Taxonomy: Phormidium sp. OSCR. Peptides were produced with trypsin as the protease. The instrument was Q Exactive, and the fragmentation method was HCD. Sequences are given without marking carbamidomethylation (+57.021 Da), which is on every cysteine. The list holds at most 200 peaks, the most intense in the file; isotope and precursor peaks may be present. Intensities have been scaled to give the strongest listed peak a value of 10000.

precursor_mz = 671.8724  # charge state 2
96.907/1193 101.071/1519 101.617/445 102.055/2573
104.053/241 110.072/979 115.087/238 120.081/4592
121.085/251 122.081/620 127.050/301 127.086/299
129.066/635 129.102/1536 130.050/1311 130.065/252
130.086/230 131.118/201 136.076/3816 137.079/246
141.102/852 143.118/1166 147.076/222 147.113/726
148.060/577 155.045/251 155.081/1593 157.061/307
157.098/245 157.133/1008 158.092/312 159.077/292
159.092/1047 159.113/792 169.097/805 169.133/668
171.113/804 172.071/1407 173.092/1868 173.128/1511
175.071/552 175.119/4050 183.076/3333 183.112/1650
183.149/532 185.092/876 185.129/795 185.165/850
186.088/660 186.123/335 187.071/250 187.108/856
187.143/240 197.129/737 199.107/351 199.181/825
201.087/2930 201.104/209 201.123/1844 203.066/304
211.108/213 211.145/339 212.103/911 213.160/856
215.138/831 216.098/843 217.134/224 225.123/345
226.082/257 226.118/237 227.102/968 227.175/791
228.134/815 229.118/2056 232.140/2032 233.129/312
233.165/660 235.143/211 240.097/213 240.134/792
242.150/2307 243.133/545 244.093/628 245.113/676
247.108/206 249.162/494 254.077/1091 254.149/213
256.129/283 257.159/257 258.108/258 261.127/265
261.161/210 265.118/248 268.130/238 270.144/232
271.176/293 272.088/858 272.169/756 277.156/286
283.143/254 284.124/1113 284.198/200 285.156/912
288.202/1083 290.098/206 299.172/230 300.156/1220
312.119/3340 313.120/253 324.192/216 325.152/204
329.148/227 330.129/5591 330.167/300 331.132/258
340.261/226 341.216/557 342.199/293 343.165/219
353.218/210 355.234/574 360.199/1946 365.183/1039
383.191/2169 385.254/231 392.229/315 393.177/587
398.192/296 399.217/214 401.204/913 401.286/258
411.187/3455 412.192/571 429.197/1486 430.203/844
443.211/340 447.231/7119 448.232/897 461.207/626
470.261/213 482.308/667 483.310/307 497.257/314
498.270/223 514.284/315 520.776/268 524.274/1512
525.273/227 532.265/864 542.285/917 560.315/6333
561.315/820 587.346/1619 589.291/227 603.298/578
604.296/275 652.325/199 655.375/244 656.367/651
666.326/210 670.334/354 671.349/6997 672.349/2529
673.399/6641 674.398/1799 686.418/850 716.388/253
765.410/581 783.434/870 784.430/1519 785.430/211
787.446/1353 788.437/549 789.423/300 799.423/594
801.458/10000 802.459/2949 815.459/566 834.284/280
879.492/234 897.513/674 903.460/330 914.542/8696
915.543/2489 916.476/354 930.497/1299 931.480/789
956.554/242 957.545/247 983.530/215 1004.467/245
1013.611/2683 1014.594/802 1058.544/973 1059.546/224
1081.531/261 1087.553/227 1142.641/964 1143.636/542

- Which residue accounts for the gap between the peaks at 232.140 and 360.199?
  Observed 128.059, residue mass 128.059, matched to glutamine (Q).

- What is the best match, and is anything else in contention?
  EAEVLQLLSQGR 99%

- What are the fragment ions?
  175.119 [y1 +R], 232.140 [y2 +G], 360.199 [y3 +Q], 447.231 [y4 +S], 560.315 [y5 +L], 801.458 [y7 +QL], 914.542 [y8 +L], 1013.611 [y9 +V], 201.087 [b2 +EA], 330.129 [b3 +E], 429.197 [b4 +V], 542.285 [b5 +L], 158.092 [y1-NH3], 656.367 [y6-NH3], 784.430 [y7-NH3], 392.229 [y7-H2O++], 897.513 [y8-NH3], 183.076 [b2-H2O], 312.119 [b3-H2O], 411.187 [b4-H2O], 524.274 [b5-H2O], 652.325 [b6-H2O], 765.410 [b7-H2O], 102.055 [a1], 173.092 [a2], 401.204 [a4], 514.284 [a5], 173.128 [internal LS-CO], 183.112 [internal LS-H2O], 185.165 [internal VL-CO], 186.088 [internal QG], 199.181 [internal LL-CO], 201.123 [internal LS], 211.108 [internal EV-H2O], 213.160 [internal VL], 216.098 [internal SQ], 227.175 [internal LL], 229.118 [internal EV], 242.150 [internal LQ], 300.156 [internal AEV], 324.192 [internal EVL-H2O], 341.216 [internal VLQ], 342.199 [internal EVL], 355.234 [internal LQL], 470.261 [internal EVLQ], 101.071 [imm. Q], 313.120 [b3-H2O M+1], 331.132 [b3 M+1], 412.192 [b4-H2O M+1], 430.203 [b4 M+1], 448.232 [y4 M+1], 525.273 [b5-H2O M+1], 561.315 [y5 M+1], 785.430 [y7-NH3 M+1], 802.459 [y7 M+1], 915.543 [y8 M+1]

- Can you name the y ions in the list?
  y1, y2, y3, y4, y5, y7, y8 and y9.